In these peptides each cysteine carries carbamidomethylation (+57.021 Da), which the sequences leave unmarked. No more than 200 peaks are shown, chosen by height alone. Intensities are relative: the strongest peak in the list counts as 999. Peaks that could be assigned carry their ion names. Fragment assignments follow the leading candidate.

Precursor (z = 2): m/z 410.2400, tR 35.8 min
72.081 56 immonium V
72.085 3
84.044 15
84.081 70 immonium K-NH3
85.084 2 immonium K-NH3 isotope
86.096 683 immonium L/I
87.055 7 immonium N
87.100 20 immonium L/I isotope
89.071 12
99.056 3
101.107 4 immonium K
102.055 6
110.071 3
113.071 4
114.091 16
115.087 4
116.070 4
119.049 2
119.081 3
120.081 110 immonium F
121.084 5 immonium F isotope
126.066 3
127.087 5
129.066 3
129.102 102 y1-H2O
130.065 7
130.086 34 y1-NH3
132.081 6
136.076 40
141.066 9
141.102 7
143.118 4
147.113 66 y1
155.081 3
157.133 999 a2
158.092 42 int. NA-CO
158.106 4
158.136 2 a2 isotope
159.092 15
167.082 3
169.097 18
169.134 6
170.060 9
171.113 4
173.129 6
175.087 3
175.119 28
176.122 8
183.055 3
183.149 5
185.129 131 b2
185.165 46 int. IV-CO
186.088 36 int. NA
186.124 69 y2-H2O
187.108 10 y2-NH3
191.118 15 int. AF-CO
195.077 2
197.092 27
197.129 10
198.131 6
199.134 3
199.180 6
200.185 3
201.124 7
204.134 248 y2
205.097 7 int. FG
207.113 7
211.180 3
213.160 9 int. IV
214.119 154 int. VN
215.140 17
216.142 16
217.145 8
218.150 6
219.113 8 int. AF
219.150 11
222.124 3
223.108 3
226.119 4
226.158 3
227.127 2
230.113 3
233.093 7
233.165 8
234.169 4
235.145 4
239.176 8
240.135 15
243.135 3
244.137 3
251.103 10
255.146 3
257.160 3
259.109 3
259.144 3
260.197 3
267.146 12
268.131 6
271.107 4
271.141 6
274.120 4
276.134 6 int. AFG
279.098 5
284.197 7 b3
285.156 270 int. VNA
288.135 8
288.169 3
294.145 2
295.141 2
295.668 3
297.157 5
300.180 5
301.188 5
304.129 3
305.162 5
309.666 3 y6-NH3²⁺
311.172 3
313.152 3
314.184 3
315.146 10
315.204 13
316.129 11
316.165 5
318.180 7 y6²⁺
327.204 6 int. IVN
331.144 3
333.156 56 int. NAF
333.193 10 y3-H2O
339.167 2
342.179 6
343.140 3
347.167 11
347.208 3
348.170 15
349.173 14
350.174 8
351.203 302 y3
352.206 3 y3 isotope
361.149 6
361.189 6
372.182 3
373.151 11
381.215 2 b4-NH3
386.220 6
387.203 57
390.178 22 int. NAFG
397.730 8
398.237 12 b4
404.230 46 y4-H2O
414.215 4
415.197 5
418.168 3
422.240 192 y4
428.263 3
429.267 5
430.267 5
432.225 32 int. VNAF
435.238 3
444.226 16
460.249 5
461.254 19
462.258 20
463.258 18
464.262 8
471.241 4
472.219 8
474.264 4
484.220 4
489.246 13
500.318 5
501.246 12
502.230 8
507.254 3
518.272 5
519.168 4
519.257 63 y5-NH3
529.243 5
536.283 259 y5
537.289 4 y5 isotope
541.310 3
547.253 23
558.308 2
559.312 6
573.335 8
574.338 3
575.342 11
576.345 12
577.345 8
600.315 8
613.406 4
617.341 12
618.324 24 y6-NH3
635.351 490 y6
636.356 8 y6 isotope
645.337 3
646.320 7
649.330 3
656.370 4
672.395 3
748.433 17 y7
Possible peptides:
1) AIVNAFGK	confident, 99%
Elemental formula: C38H62N10O10 | Error: +0.5 ppm | Intensity explained: 81% | Stretches of unproven order: none

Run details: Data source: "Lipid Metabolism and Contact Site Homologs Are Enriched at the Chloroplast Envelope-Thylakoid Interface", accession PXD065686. This sample is of Lathyrus oleraceus origin. Conditions of this sample: material: chloroplast membrane fraction; extract: sucrose gradient membrane fraction, in-gel tryptic digest. The peptides come from proteins digested with trypsin. Data were collected on Orbitrap Eclipse.